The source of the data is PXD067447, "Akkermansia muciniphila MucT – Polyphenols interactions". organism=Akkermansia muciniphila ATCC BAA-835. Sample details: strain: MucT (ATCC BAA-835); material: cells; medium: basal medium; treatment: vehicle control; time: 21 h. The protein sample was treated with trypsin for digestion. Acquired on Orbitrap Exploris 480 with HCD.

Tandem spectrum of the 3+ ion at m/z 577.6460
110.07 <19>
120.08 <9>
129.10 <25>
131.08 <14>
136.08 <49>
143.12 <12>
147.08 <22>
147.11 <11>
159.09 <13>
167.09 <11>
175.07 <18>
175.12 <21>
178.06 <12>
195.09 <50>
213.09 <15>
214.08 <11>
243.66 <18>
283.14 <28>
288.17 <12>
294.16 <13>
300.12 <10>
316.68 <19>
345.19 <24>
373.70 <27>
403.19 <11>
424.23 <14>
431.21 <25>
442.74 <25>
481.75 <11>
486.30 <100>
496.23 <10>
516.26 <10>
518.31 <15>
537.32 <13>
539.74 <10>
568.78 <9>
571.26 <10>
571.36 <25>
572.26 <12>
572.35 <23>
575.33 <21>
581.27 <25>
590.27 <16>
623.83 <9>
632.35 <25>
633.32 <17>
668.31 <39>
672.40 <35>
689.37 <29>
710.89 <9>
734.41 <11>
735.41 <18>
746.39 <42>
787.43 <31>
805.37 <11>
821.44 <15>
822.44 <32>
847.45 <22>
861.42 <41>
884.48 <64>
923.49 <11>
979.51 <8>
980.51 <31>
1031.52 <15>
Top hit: YFKGHLTPDSVPLTR
Reliability: 0.99
PTMs: none; Chemical formula: C80H123N21O22; Error: +0.6 ppm; Explained intensity: 39%; Cleavages seen: 7 of 14; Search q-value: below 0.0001; Protein match: 2,3-bisphosphoglycerate-dependent phosphoglycerate mutase (gpmA, B2UQ72); Observed mass: 1729.916 Da; Order not shown by the fragments: Y1-H5, S10-V11, P12-T14
Peak labels: 110.07: immonium H | 120.08: immonium F | 136.08: immonium Y | 175.12: y_1 | 243.66: y_4^2+ | 283.14: a_2 | 300.12: int PDS | 373.70: b_6^2+ | 424.23: b_7^2+ | 442.74: y_8^2+ | 486.30: y_4 | 633.32: b_5 | 672.40: y_6 | 746.39: b_6 | 787.43: y_7 | 847.45: b_7 | 884.48: y_8